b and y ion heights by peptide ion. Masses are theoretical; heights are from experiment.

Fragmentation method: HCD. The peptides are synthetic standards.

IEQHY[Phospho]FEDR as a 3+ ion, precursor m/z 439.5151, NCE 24
(175.119, 9.0%) [y1] (243.134, 12.0%) [b2] (290.146, 8.0%) [y2] (419.188, 6.0%) [y3]
(473.676, 25.0%) [y6^2] (537.706, 11.0%) [y7^2] (566.257, 7.0%) [y4] (602.227, 100.0%) [y8^2]
(809.287, 12.0%) [y5] (946.345, 5.0%) [y6]

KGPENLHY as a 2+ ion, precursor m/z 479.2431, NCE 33
(182.081, 44.1%) [y1] (186.124, 13.6%) [b2] (319.140, 100.0%) [y2] (386.685, 32.2%) [y6^2]
(388.706, 33.9%) [b7^2] (432.224, 8.5%) [y3] (526.262, 6.8%) [b5] (546.267, 15.3%) [y4]
(639.346, 79.7%) [b6] (675.310, 13.6%) [y5] (772.362, 30.5%) [y6] (776.405, 18.6%) [b7]
(829.384, 91.6%) [y7]

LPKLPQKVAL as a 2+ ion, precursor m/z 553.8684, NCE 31
(132.102, 10.0%) [y1] (203.139, 19.0%) [y2] (211.144, 19.0%) [b2] (302.207, 3.0%) [y3]
(328.211, 5.0%) [y6^2] (339.239, 48.0%) [b3] (403.268, 7.0%) [b7^2] (430.302, 15.0%) [y4]
(448.800, 11.0%) [y8^2] (452.323, 50.0%) [b4] (452.803, 21.0%) [b8^2] (488.321, 22.0%) [b9^2]
(497.326, 69.0%) [y9^2] (558.361, 3.0%) [y5] (655.414, 100.0%) [y6] (677.434, 11.0%) [b6]
(768.498, 31.0%) [y7] (805.529, 7.0%) [b7] (896.593, 25.0%) [y8] (904.598, 7.0%) [b8]
(975.635, 4.0%) [b9] (993.646, 11.0%) [y9]

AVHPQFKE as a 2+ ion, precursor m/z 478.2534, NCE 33
(148.060, 26.0%) [y1] (171.113, 7.0%) [b2] (267.145, 1.0%) [b5^2] (308.172, 100.0%) [b3]
(324.671, 8.0%) [y5^2] (393.201, 49.0%) [y6^2] (405.224, 5.0%) [b4] (423.224, 33.0%) [y3]
(442.735, 2.0%) [y7^2] (533.283, 31.0%) [b5] (551.282, 10.0%) [y4] (648.335, 95.0%) [y5]
(680.352, 22.0%) [b6] (785.394, 10.0%) [y6] (808.446, 3.0%) [b7]

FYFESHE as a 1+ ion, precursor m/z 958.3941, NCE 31
(285.119, 100.0%) [y2] (311.139, 43.0%) [b2] (372.151, 76.0%) [y3] (458.207, 14.0%) [b3]
(501.194, 32.0%) [y4] (587.250, 6.0%) [b4] (648.262, 39.0%) [y5] (674.282, 5.0%) [b5]
(811.326, 26.0%) [y6]

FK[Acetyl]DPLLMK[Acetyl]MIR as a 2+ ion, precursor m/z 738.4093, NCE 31
(175.119, 6.0%) [y1] (288.203, 2.0%) [y2] (318.181, 28.0%) [b2] (419.243, 6.0%) [y3]
(433.208, 34.0%) [b3] (522.309, 11.0%) [y8^2] (589.349, 8.0%) [y4] (643.345, 4.0%) [b5]
(720.390, 21.0%) [y5] (756.429, 4.0%) [b6] (833.474, 21.0%) [y6] (887.470, 2.0%) [b7]
(946.558, 5.0%) [y7] (1043.610, 100.0%) [y8] (1158.637, 72.0%) [y9]